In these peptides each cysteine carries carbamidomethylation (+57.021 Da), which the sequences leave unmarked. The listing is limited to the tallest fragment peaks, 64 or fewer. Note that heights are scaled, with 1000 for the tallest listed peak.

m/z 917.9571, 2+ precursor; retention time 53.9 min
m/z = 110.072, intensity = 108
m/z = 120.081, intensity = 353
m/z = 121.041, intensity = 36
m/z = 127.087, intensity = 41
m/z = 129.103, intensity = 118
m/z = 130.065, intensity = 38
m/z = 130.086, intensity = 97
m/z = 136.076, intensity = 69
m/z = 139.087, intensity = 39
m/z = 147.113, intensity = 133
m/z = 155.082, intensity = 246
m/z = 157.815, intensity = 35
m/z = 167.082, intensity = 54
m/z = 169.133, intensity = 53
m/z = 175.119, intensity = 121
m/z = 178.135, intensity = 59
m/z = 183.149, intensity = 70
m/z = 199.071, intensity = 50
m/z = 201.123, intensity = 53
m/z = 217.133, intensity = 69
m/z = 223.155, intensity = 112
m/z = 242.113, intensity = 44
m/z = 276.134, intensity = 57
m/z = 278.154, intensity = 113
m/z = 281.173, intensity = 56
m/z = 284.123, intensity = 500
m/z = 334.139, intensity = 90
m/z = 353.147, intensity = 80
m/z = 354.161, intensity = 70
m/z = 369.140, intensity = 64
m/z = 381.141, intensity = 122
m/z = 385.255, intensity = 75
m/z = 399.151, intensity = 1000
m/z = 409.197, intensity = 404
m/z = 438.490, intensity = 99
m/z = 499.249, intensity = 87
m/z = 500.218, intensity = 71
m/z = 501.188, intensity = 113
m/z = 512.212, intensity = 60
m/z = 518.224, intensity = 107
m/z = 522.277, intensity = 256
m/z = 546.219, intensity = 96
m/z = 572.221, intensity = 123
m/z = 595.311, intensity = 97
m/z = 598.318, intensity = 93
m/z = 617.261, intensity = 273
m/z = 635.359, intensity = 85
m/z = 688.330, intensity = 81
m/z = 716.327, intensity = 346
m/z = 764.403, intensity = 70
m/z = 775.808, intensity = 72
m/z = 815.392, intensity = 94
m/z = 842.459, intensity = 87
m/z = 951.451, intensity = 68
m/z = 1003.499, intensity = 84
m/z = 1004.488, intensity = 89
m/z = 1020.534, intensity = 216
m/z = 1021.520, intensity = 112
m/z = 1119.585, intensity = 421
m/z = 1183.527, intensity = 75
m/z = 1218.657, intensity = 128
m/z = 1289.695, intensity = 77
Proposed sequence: PGEDFAVVQQEIIMMK (prob. 99%)
Molecular formula: C81H131N19O25S2
Calculated mass: 1833.9005 Da
Precursor mass error: -0.5 ppm
Bonds covered: 13 of 15
Source protein: Mitogen-activated protein kinase kinase kinase kinase 3 (MAP4K3, Q8IVH8)
Taxon: Homo sapiens
Precursor neutral mass: 1833.900 Da
Stretches of unproven order: P1-G2
Fragment assignments: 399.151 [b4] | 284.123 [b3] | 1119.585 [y9] | 409.197 [y3] | 120.081 [Imm-F] | 716.327 [b7] | 617.261 [b6] | 522.277 [y4] | 155.082 [b2] | 1020.534 [y8] | 147.113 [y1] | 1218.657 [y10] | 381.141 [b4-H2O] | 129.103 [y1-H2O] | 278.154 [y2] | 518.224 [a5] | 130.086 [y1-NH3] | 546.219 [b5] | 815.392 [b8] | 334.139 [int(DFA)] | 499.249 [int(QQEI)] | 635.359 [y5] | 1003.499 [y8-NH3] | 688.330 [a7] | 1289.695 [y11] | 1183.527 [b11-NH3] | 764.403 [y6] | 127.087 [a2]

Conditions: In terms of species, the sample is from Homo sapiens. Ions fragmented via HCD.